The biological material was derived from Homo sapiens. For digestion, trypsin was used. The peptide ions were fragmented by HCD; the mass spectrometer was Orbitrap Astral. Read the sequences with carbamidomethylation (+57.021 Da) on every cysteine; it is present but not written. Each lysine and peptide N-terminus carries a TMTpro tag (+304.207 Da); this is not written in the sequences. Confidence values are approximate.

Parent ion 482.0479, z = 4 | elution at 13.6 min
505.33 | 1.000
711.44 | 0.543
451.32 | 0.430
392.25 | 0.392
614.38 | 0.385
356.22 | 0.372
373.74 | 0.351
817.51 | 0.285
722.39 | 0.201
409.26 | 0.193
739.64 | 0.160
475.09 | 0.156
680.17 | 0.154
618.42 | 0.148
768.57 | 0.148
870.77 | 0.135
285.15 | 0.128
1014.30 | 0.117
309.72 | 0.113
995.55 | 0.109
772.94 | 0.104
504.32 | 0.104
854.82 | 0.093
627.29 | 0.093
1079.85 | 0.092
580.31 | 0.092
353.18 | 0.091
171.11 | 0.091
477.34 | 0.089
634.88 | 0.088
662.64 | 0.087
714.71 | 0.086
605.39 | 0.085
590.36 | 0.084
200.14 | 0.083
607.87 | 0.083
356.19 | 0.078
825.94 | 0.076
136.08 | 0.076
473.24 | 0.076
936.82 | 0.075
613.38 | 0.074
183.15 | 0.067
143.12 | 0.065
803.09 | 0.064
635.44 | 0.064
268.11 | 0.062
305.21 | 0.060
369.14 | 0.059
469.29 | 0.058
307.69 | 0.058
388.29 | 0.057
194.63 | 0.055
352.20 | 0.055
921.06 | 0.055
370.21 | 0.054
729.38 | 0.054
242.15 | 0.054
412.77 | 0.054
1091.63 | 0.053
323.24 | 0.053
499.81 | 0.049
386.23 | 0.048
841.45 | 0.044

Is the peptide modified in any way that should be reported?
No, none to report.

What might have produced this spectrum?
SLLQAVANLPYK, 0.99

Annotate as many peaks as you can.
imm Y at 136.08 | internal-AV-28 at 143.12 | internal-AV at 171.11 | internal-LQ at 242.15 | internal-VAN at 285.15 | intact tag at 305.21 | y_2^2 at 307.69 | internal-AVAN at 356.19 | y_3^2 at 356.22 | internal-QAVA at 370.21 | b_1 at 392.25 | y_4^2 at 412.77 | y_1 at 451.32 | a_2 at 477.34 | b_2 at 505.33 | y_8^2 at 590.36 | y_2 at 614.38 | b_3 at 618.42 | y_3 at 711.44 | b_5 at 817.51 | y_7-17 at 1091.63

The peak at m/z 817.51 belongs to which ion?
The m/z 817.51 peak is b_5, meaning the first 5 residues (SLLQA), charge 1+.

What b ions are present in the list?
b1, b2, b3 and b5.

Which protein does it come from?
Collagen alpha-1(XII) chain (COL12A1, Q99715), residues 1261 to 1272.

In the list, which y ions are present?
y1, y2, y3, y4 and y8.